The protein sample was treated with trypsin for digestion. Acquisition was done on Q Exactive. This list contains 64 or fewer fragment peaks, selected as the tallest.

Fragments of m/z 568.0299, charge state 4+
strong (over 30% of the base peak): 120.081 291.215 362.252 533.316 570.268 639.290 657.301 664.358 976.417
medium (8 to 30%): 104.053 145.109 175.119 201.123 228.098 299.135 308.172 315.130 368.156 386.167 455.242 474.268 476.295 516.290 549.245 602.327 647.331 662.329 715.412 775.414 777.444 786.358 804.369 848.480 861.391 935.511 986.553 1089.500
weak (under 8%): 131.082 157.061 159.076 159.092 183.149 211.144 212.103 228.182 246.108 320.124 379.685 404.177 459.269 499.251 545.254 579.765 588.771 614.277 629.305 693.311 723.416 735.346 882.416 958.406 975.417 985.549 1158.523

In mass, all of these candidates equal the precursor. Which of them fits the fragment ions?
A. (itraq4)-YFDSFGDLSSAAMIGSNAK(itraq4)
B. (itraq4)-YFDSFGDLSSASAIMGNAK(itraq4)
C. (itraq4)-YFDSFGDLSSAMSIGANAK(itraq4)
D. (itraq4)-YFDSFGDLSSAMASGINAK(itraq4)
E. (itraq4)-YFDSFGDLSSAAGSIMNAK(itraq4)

Candidate B.

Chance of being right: 0.99
Assigned peaks:
M immonium 104.053
F immonium 120.081
int(SA-CO) 131.082
tag ion 145.109
int(SA) 159.076
int(LS) 201.123
int(SSA-H2O) 228.098
int(SSA) 246.108
y1 291.215
b1 308.172
int(FGD) 320.124
y2 362.252
b2 455.242
y3-NH3 459.269
y3 476.295
y4-NH3 516.290
y4 533.316
b3 570.268
a4 629.305
b4-H2O 639.290
y5-NH3 647.331
b4 657.301
y5 664.358
y6 777.444
b5-H2O 786.358
b5 804.369
y7 848.480
b6 861.391
y8 935.511
b7-H2O 958.406
b7 976.417
b8 1089.500
b9-H2O 1158.523